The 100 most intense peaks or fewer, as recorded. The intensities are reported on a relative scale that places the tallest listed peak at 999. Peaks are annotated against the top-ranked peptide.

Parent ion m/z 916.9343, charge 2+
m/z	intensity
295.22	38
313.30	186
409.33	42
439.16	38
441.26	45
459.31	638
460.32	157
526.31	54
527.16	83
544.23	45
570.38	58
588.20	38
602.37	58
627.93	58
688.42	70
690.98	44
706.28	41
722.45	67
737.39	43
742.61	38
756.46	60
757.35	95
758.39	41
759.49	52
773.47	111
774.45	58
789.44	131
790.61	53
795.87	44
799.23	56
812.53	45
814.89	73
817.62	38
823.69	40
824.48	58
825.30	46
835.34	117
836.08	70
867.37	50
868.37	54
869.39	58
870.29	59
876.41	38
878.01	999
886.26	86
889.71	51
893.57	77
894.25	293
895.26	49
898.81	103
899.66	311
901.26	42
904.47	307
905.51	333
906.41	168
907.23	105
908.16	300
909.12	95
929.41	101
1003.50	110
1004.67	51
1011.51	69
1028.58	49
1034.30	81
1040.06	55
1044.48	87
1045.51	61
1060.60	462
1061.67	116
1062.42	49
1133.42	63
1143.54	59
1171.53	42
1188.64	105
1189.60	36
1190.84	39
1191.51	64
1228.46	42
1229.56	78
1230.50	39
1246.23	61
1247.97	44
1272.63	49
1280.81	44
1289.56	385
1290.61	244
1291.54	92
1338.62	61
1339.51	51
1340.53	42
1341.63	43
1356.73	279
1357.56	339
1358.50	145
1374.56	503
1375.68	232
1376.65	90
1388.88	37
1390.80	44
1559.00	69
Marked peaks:
* 459.31 = y4
* 688.42 = y6 +TQ
* 789.44 = y7 +T
* 904.47 = y8 +D
* 1003.50 = y9 +V
* 1060.60 = y10 +G
* 1188.64 = y11 +Q
* 1289.56 = y12 +T
* 544.23 = b6
* 773.47 = b8 +TQ
* 929.41 = b10 +GV
* 1044.48 = b11 +D
* 1374.56 = b14 +TTQ
* 441.26 = y4-H2O
* 570.38 = y5-NH3
* 1171.53 = y11-NH3
* 1272.63 = y12-NH3
* 526.31 = b6-H2O
* 527.16 = b6-NH3
* 756.46 = b8-NH3
* 1229.56 = b13-NH3
* 1356.73 = b14-H2O
* 1357.56 = b14-NH3
* 908.16 = prec-H2O²⁺
* 460.32 = y4 iso1
* 774.45 = b8 iso1
* 790.61 = y7 iso1
* 1004.67 = y9 iso1
* 1045.51 = b11 iso1
* 1061.67 = y10 iso1
* 1189.60 = y11 iso1
* 1230.50 = b13-NH3 iso1
* 1290.61 = y12 iso1
* 1358.50 = b14-NH3 iso1
* 1375.68 = b14 iso1
Potential peptides: {"ADGNSVTQGVDTTQPSKQ": 0.99}
Mods: none | Formula: C73H121N23O32 | Monoisotopic mass: 1831.8548 Da | Share of listed intensity explained: 50% | Backbone bonds with an ion: 8 of 17 | Observed mass: 1831.854 Da | Termini: one end was not made by the enzyme

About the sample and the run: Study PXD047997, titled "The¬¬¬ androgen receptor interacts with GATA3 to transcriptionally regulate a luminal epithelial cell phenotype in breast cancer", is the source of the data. Source organism: Homo sapiens. Enzyme used for proteolysis: trypsin. Mass spectrometer: LTQ Orbitrap Velos. Fragmentation method: CID. Fragments were measured at unit resolution, so match them within 0.5 m/z.